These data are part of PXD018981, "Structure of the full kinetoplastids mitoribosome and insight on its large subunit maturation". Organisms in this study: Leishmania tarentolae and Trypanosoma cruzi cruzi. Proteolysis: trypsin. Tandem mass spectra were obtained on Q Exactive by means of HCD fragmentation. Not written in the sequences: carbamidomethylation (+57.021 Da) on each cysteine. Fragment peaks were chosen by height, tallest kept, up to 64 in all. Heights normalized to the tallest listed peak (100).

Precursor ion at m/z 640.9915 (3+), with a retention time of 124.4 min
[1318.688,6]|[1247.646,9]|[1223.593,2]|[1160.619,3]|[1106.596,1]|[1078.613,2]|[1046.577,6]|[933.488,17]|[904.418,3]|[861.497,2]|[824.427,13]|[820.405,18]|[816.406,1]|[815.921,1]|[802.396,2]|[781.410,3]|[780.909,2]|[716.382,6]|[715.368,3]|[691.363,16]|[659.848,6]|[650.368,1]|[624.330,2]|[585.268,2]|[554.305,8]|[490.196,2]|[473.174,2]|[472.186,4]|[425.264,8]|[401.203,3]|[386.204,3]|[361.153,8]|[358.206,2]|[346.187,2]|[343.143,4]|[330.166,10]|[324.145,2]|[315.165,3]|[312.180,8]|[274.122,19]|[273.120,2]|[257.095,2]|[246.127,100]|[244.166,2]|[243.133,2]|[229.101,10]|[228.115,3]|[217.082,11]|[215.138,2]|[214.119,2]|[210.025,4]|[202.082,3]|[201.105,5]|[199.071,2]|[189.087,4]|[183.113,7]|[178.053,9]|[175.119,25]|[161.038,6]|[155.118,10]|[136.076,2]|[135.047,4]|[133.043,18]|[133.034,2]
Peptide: CLSELASNLLEHEIHR
Estimated confidence: very high
Mods: only the fixed ones
Chemical formula: C81H133N25O27S
Precursor error: +0.2 ppm
Intensity explained: 80%
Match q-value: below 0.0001
Protein: Uncharacterized protein (LtaPh_3549900, A0A640KU21)
Taxon: Leishmania tarentolae
Stretches of unproven order: C1-L2
Peak identities: a1 133.043; y1 175.119; internal SE-CO 189.087; internal SE-H2O 199.071; internal SN 202.082; internal EL-CO 215.138; internal SE 217.082; internal EL 243.133; a2 246.127; internal ASN 273.120; b2 274.122; y2 312.180; internal SNL 315.165; internal LSE 330.166; b3-H2O 343.143; y5 2+ 346.187; b3 361.153; internal LASN 386.204; internal SELA 401.203; y3 425.264; b4-H2O 472.186; b4 490.196; y4 554.305; b5-H2O 585.268; y10 2+ 624.330; y11 2+ 659.848; y5 691.363; y12 2+ 716.382; y13 2+ 780.909; y13 2+ M+1 781.410; y6-H2O 802.396; y14-NH3 2+ 815.921; y6 820.405; y14 2+ 824.427; y7 933.488; y8 1046.577; y9 1160.619; y10 1247.646; y11 1318.688